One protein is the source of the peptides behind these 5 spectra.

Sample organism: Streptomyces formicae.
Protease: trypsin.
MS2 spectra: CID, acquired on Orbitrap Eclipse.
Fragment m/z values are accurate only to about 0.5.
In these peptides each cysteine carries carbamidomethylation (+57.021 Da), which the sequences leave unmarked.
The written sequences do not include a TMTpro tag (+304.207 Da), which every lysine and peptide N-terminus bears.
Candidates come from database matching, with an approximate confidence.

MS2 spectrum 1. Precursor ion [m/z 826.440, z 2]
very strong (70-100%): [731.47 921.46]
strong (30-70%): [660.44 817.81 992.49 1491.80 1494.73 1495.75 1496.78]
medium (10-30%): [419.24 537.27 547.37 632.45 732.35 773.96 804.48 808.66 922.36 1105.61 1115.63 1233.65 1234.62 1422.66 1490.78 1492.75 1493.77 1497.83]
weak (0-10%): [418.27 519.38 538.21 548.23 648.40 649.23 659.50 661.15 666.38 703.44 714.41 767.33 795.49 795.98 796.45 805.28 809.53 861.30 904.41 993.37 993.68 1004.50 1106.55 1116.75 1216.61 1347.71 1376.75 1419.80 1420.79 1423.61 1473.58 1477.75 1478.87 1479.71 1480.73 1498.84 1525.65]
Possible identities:
  NQIAPGTEGGFTR, confident
Assignments:
  419.24 b1
  537.27 y5
  538.21 y5 13C
  547.37 b2
  548.23 b2 13C
  632.45 a3
  648.40 y6-H2O
  649.23 y6-NH3
  660.44 b3
  666.38 y6
  703.44 a4
  714.41 b4-NH3
  731.47 b4
  732.35 b4 13C
  767.33 y7
  817.81 precursor-H2O++
  904.41 y9-NH3
  921.46 y9
  922.36 y9 13C
  992.49 y10
  993.37 y10 13C
  1105.61 y11
  1106.55 y11 13C
  1115.63 b8
  1116.75 b8 13C
  1216.61 y12-NH3
  1233.65 y12
  1234.62 y12 13C
  1376.75 b11
  1477.75 b12
  1478.87 b12 13C

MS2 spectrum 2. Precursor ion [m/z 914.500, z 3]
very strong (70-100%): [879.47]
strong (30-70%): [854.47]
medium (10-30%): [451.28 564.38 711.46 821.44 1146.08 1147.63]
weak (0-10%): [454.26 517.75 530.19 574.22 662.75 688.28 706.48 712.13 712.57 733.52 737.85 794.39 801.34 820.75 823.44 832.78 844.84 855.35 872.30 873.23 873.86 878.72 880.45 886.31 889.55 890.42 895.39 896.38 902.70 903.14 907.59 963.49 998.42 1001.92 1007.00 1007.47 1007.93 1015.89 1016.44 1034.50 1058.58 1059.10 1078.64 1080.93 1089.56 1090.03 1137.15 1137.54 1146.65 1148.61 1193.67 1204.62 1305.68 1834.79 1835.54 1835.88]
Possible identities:
  VDITTEALGTDQDGNPVFLK, confident
Assignments:
  451.28 y1
  454.26 y5++
  564.38 y2
  711.46 y3
  733.52 b4
  854.47 y13++
  889.55 y5-H2O
  890.42 y5-H2O 13C
  907.59 y5
  963.49 b6
  1007.00 b17-H2O++
  1015.89 b17++
  1034.50 b7
  1078.64 y7
  1089.56 b18++
  1137.15 b19-H2O++
  1146.08 b19++
  1147.63 b8
  1148.61 b8 13C
  1193.67 y8
  1204.62 b9
  1305.68 b10
  1834.79 b15

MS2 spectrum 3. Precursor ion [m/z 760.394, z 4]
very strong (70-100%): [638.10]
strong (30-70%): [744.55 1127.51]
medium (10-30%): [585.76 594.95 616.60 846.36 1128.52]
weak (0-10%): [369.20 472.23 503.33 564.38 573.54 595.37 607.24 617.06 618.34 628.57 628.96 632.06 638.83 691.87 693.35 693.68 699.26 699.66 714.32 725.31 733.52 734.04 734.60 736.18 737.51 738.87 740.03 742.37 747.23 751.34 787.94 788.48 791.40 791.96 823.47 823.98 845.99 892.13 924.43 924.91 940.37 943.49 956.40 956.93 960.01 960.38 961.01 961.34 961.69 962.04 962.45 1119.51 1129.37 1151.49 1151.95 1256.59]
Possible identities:
  KPPYFEGM[Oxidation]AHEPSPVEDISGAR, confident
Assignments:
  369.20 b1++
  503.33 y5
  564.38 y11++
  618.34 y6
  628.96 y12++
  638.10 b11+++
  737.51 b1
  747.23 y7
  823.47 b9++
  846.36 y8
  943.49 y9
  956.40 b11++
  1127.51 y11
  1128.52 y11 13C
  1151.49 y21++
  1256.59 y12

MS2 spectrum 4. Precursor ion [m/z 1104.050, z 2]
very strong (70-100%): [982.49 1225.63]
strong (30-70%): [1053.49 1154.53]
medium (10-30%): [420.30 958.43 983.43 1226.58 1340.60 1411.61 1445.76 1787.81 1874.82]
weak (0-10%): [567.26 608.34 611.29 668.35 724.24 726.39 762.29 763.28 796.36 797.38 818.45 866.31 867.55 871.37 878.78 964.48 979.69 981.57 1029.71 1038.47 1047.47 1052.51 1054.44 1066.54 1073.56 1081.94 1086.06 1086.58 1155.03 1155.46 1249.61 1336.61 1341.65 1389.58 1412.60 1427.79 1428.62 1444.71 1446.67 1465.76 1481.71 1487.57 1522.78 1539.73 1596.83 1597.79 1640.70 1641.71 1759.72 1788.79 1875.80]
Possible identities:
  DFTQADAPVSFIYDASR, confident
Assignments:
  420.30 b1
  567.26 b2
  611.29 y5
  668.35 b3
  724.24 y6
  796.36 b4
  797.38 b4 13C
  867.55 b5
  871.37 y7
  958.43 y8
  964.48 b6-H2O
  982.49 b6
  983.43 b6 13C
  1053.49 b7
  1054.44 b7 13C
  1154.53 y10
  1225.63 y11
  1226.58 y11 13C
  1249.61 b9
  1336.61 b10
  1340.60 y12
  1341.65 y12 13C
  1411.61 y13
  1412.60 y13 13C
  1465.76 b11-H2O
  1522.78 y14-NH3
  1539.73 y14
  1596.83 b12
  1597.79 b12 13C
  1640.70 y15
  1641.71 y15 13C
  1759.72 b13
  1787.81 y16
  1788.79 y16 13C
  1874.82 b14
  1875.80 b14 13C

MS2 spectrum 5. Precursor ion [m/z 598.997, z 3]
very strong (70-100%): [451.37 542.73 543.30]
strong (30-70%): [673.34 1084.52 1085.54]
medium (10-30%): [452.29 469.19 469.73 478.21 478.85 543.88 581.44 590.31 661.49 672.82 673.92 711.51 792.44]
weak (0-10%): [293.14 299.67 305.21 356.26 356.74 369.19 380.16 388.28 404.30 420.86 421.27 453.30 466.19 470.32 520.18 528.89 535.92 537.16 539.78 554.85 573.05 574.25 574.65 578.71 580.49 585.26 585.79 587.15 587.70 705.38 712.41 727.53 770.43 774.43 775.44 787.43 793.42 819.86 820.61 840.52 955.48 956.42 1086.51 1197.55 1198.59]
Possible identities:
  VGDESYEIFK, confident
Assignments:
  299.67 y2++
  356.26 y3++
  404.30 b1
  420.86 y4++
  451.37 y1
  452.29 y1 13C
  469.19 b6-H2O++
  478.21 b6++
  542.73 b7++
  580.49 y2-H2O
  581.44 y2-NH3
  590.31 b8-H2O++
  672.82 b9++
  705.38 b4
  711.51 y3
  712.41 y3 13C
  774.43 b5-H2O
  792.44 b5
  793.42 b5 13C
  840.52 y4
  955.48 b6
  1084.52 b7
  1085.54 b7 13C
  1197.55 b8

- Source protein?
  Aconitate hydratase (KY5_6133, A0A291QHG3).

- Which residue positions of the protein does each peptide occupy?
  VGDESYEIFK (14-23), VDITTEALGTDQDGNPVFLK (576-595), KPPYFEGMAHEPSPVEDISGAR (653-674), NQIAPGTEGGFTR (739-751), DFTQADAPVSFIYDASR (752-768).

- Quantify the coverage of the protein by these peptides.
  9%, that is 82 of 904 residues.